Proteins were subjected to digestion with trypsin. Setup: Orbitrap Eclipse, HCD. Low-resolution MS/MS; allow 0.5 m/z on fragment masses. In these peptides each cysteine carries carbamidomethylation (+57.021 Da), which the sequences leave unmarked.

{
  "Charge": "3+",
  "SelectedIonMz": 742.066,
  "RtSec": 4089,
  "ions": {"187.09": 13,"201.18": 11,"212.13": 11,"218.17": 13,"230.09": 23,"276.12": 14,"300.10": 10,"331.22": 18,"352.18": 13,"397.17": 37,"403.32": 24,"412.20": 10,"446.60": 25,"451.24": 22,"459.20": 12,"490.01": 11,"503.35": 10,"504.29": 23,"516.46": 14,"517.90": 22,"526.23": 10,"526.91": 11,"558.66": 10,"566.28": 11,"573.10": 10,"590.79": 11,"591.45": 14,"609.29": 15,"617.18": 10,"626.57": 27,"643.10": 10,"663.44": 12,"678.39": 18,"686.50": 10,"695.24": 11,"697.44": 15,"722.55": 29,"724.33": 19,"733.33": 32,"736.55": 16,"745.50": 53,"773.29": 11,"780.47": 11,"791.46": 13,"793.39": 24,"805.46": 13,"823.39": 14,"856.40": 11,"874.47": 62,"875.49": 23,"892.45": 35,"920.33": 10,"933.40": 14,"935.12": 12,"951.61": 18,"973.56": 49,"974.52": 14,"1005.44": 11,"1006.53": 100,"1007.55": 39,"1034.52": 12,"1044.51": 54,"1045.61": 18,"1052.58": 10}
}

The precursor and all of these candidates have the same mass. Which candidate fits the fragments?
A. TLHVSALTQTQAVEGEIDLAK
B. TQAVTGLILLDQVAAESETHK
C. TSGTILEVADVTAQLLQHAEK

TLHVSALTQTQAVEGEIDLAK, labeled A. Count of matched b and y ions: 19 for A, 2 for B and 2 for C.

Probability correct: 99%
Peak labels:
ion	m/z
a2	187.09
y2-NH3	201.18
y2	218.17
y3	331.22
b3	352.18
b4	451.24
b10(2+)	526.91
b11(2+)	590.79
b6	609.29
b12(2+)	626.57
b7	722.55
y7	745.50
b8-H2O	805.46
b8	823.39
y8	874.47
y8 13C	875.49
b9	951.61
y9	973.56
y9 13C	974.52
y19(2+)	1005.44
y10	1044.51
y10 13C	1045.61
b10	1052.58